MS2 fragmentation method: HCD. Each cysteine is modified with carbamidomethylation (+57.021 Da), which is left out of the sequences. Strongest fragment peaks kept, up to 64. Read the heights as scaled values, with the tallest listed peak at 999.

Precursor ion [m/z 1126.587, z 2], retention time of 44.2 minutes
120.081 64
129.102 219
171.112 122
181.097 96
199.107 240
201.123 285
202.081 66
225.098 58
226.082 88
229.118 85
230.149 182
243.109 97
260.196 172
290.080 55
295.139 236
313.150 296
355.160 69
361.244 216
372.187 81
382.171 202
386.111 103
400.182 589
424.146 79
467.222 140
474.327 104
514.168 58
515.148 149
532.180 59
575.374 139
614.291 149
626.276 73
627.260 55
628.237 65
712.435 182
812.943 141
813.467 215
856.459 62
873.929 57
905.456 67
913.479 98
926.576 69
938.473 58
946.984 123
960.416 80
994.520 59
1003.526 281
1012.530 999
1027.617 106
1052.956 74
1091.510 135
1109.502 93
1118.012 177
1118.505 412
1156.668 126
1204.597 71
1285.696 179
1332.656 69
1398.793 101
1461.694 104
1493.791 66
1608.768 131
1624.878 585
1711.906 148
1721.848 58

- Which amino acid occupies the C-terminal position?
  Leucine or isoleucine (L/I).

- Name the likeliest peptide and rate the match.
  DIPTNSPELEETLTHTITKL (99%)

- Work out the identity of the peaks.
  y2: 260.196
y3: 361.244
y4: 474.327
y5: 575.374
y6: 712.435
y9: 1027.617
y11: 1285.696
y12: 1398.793
y14: 1624.878
y14^2+: 812.943
y15: 1711.906
y15^2+: 856.459
y16^2+: 913.479
y18^2+: 1012.530
b2: 229.118
y18-18^2+: 1003.526
a2: 201.123
internal PT-28: 171.112
internal PT-18: 181.097
internal PT: 199.107
internal NS: 202.081
internal TK: 230.149
internal PTN-18: 295.139
internal PTN: 313.150
internal PTNS: 400.182
internal PTNSPE: 626.276

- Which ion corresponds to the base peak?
  It is y18^2+ at m/z 1012.530: the last 18 residues (PTNSPELEETLTHTITKL), charge 2+.